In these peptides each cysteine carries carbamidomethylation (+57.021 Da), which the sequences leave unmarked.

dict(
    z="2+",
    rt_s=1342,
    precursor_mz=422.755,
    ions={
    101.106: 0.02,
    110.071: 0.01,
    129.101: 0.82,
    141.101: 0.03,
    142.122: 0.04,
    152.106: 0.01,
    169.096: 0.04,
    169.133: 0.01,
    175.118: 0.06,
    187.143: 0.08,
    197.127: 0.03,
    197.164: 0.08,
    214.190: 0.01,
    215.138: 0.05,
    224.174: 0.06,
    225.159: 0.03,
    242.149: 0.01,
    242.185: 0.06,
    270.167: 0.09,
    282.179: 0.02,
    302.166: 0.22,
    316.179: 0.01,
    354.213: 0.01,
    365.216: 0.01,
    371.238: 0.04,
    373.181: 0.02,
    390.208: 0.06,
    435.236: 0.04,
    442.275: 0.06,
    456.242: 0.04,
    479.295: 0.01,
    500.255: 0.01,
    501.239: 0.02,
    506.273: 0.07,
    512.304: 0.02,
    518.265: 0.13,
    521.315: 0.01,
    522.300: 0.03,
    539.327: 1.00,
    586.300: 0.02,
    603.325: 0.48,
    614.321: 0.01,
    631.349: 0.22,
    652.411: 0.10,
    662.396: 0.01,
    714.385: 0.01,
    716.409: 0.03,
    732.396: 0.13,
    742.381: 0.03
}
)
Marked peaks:
y1 +R 175.12
y3 +LM(ox) 435.24
y4 +A 506.27
y5 +P 603.33
y5(2+) 302.17
y6 +L 716.41
b2 +KL 242.19
y3-64 371.24
y4-64 442.28
y5-64 539.33
y5-17 586.30
y5-64(2+) 270.17
y6-64 652.41
b2-18 224.17
b2-17 225.16
b4-17(2+) 197.13
a1 101.11
a2 214.19
internal LPA 282.18
Plausible peptides:
- KLPALM(ox)R, 99%
Molecular formula: C37H69N11O9S
Theoretical neutral mass: 843.5000 Da
Cleavages seen: 5 of 6
Protein match: Polysaccharide biosynthesis protein CapD (Fjoh_0328, A5FN62)
Location: 184-190
Likely interfering peptide: LTLQNTR [z=2] - b2 215.14, y3 390.21, y4 518.27, y5 631.35, y6 732.40

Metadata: The sample comes from Flavobacterium johnsoniae UW101. Sample conditions: strain: UW101; material: soluble fraction; extract: SDS-PAGE gel bands, trypsin digest. Proteolytic enzyme: trypsin. The spectra were recorded on Orbitrap Fusion Lumos.